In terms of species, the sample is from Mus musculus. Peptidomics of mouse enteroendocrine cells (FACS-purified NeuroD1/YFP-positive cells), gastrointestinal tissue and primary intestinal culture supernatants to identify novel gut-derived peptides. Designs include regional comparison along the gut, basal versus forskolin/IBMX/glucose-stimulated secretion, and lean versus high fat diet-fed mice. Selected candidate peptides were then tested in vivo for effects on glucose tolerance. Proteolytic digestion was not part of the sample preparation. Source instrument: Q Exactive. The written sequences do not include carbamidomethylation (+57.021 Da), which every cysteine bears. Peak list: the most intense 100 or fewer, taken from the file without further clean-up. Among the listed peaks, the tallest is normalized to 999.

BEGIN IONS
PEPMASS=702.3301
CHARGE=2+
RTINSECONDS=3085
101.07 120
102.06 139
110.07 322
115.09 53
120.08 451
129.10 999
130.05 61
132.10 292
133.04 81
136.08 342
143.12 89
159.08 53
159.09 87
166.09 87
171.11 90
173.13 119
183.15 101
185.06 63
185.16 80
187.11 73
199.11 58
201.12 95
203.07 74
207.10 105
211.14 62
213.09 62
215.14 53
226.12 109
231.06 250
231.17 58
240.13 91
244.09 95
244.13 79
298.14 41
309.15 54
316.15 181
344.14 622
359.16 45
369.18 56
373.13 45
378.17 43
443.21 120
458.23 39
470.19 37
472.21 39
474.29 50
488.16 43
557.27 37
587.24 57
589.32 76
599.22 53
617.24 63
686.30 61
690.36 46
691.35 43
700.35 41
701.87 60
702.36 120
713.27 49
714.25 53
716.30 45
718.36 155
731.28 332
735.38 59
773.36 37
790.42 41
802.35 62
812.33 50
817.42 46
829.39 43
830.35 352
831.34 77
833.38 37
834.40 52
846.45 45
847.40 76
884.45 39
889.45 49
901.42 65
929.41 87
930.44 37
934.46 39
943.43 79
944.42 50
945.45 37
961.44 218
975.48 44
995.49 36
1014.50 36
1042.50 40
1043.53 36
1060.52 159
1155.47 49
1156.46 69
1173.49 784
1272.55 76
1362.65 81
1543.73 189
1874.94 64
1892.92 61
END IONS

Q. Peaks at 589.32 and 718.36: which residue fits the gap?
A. A residue mass of 129.04, that of glutamate (E), matches the observed gap of 129.04.

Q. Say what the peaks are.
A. 102.06 -> imm. E, 132.10 -> y1, 203.07 -> a2, 231.06 -> b2, 231.17 -> y2, 316.15 -> a3, 344.14 -> b3, 359.16 -> int(DKD), 373.13 -> int(NEE), 443.21 -> b4, 458.23 -> int(DKDV), 474.29 -> y4, 488.16 -> int(NEED), 589.32 -> y5, 686.30 -> b6, 700.35 -> y6-H2O, 718.36 -> y6, 829.39 -> y7-H2O, 847.40 -> y7, 943.43 -> y8-H2O, 944.42 -> y8-NH3, 961.44 -> y8, 1042.50 -> y9-H2O, 1060.52 -> y9, 1155.47 -> b10-H2O, 1156.46 -> b10-NH3, 1173.49 -> b10, 1272.55 -> b11

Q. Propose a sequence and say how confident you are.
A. DDIVNEEDKDVL, probability 99%

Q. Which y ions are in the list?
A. y1, y2, y4, y5, y6, y7, y8 and y9.